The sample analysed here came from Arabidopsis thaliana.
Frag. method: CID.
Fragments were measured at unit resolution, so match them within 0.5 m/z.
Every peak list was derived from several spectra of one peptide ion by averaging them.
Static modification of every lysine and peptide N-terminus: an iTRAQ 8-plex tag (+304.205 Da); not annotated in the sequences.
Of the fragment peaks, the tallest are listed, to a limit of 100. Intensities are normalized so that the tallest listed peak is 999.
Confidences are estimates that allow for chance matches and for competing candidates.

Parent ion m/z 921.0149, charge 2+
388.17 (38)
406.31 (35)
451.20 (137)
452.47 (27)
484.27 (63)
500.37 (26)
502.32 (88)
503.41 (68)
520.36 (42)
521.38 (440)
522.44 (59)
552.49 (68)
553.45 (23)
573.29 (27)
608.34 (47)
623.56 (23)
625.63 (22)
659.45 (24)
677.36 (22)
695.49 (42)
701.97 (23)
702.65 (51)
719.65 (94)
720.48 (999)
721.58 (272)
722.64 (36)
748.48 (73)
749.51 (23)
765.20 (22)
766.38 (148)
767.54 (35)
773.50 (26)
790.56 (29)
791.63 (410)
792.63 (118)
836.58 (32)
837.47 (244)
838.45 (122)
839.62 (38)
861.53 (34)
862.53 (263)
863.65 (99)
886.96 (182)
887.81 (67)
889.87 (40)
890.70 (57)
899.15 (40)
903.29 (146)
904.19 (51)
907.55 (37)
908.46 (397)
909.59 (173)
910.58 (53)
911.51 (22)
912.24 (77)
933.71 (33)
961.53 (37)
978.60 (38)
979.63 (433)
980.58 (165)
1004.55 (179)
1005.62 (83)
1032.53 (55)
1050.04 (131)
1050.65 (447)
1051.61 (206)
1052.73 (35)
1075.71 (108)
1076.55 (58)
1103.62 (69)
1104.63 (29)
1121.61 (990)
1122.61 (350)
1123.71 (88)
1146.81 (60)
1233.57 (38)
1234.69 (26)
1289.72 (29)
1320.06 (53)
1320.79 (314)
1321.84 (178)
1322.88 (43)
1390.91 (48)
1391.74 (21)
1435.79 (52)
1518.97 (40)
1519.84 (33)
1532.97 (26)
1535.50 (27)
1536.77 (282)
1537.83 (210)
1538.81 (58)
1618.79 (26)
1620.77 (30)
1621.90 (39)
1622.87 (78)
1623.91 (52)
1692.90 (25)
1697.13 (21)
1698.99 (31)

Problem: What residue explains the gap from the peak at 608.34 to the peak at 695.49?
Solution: The separation is 87.15, consistent with serine (S) at residue mass 87.03.

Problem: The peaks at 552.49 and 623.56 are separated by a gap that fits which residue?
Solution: The gap comes to 71.07. The residue that fits is alanine (A), residue mass 71.04.

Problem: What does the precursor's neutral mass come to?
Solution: M = (m/z − 1.00728) × 2 = 1840.015 Da.

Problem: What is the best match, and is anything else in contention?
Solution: TDSSAAAAAAPATK (very strong)

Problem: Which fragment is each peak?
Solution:
- y1, 451.20
- y2, 552.49
- y3, 623.56
- y4, 720.48
- y5, 791.63
- y6, 862.53
- y7, 933.71
- y8, 1004.55
- y9, 1075.71
- y10, 1146.81
- y12, 1320.79
- y13, 1435.79
- b1, 406.31
- b2, 521.38
- b3, 608.34
- b4, 695.49
- b5, 766.38
- b6, 837.47
- b7, 908.46
- b8, 979.63
- b9, 1050.65
- b10, 1121.61
- b12, 1289.72
- b13, 1390.91
- y5-H2O, 773.50
- b4-H2O, 677.36
- b5-H2O, 748.48
- b8-H2O, 961.53
- b9-H2O, 1032.53
- b10-H2O, 1103.62
- b2 iso1, 522.44
- y2 iso1, 553.45
- y4 iso1, 721.58
- b5-H2O iso1, 749.51
- b5 iso1, 767.54
- y5 iso1, 792.63
- b6 iso1, 838.45
- y6 iso1, 863.65
- b7 iso1, 909.59
- b8 iso1, 980.58
- y8 iso1, 1005.62
- b9 iso1, 1051.61
- y9 iso1, 1076.55
- b10-H2O iso1, 1104.63
- b10 iso1, 1122.61
- y12 iso1, 1321.84
- b13 iso1, 1391.74

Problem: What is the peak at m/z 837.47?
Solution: Assignment for m/z 837.47: b6, i.e. the first 6 residues (TDSSAA), charge 1+.

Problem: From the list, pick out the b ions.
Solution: b1, b2, b3, b4, b5, b6, b7, b8, b9, b10, b12 and b13.